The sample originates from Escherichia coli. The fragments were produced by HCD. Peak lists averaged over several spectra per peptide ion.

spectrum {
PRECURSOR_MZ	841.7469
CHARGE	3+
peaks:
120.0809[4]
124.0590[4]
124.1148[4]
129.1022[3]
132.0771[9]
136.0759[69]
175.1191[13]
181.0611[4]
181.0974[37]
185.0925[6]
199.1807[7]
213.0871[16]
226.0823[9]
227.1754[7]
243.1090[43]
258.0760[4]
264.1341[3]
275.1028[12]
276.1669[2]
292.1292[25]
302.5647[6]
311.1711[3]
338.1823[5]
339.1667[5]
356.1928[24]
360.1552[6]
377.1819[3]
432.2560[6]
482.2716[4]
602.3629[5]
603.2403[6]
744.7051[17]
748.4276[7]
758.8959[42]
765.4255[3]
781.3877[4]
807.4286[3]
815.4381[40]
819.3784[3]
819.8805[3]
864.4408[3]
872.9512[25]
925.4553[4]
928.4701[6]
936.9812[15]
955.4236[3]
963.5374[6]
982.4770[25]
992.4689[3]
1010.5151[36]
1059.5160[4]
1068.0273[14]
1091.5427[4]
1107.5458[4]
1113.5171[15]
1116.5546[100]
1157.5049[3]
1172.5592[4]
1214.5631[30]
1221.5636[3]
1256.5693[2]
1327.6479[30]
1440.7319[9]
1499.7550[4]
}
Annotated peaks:
y1 +R 175.1191
y2 +Y 338.1823
y6 807.4286
y7 +R 963.5374
y7++ 482.2716
y13++ 758.8959
y14++ +L 815.4381
y15++ +D 872.9512
y16++ +Q 936.9812
y17++ +F 1010.5151
y18++ +D 1068.0273
y19++ +P 1116.5546
y19+++ 744.7051
b2 +YQ 292.1292
y13-NH3 1499.7550
y15-NH3++ 864.4408
y16-NH3++ 928.4701
y18-NH3++ 1059.5160
y19-H2O++ 1107.5458
b2-NH3 275.1028
a2 264.1341
int. PD-CO 185.0925
int. PD 213.0871
int. PDF 360.1552
int. PDFQD 603.2403
F immonium 120.0809
Y immonium 136.0759
Proposed sequence: YQPDFQDLPAQAADREVQIYR
Match confidence: 99%
Modifications: none | Formula: C112H167N31O36 | Calculated mass: 2522.2190 Da | Intensity explained: 59% | Protein's organism: Escherichia coli